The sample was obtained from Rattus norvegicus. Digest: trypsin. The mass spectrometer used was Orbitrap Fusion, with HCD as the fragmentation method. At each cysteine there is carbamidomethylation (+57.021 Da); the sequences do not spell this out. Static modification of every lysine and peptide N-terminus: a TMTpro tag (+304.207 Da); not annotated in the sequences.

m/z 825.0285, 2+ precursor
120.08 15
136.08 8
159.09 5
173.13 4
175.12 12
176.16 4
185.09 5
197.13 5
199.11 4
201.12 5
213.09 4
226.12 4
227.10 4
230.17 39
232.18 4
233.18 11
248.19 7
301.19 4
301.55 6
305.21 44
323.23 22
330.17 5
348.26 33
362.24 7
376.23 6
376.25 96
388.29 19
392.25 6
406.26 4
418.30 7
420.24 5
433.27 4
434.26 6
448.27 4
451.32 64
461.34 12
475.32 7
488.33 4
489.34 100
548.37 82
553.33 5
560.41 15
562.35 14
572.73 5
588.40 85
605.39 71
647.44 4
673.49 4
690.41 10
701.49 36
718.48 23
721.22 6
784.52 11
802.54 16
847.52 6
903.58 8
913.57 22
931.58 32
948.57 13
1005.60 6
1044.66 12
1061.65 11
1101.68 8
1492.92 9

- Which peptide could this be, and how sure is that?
  - ALVLTEIGPK [very strong]

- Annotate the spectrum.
  489.34 -> b2, 376.25 -> b1, 588.40 -> b3, 548.37 -> y2, 605.39 -> y3, 451.32 -> y1, 305.21 -> tag ion, 701.49 -> b4, 348.26 -> a1, 931.58 -> b6, 718.48 -> y4, 913.57 -> b6-H2O, 802.54 -> b5, 560.41 -> a3, 948.57 -> y6, 461.34 -> a2, 1044.66 -> b7, 1061.65 -> y7, 784.52 -> b5-H2O, 903.58 -> a6, 1101.68 -> b8, 847.52 -> y5, 673.49 -> a4

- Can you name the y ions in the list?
  y1, y2, y3, y4, y5, y6 and y7.

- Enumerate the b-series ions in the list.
  b1, b2, b3, b4, b5, b6, b7 and b8.

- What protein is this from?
  Inositol monophosphatase 2 (Impa2, Q8CIN7), residues 170 to 179.

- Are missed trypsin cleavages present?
  None present.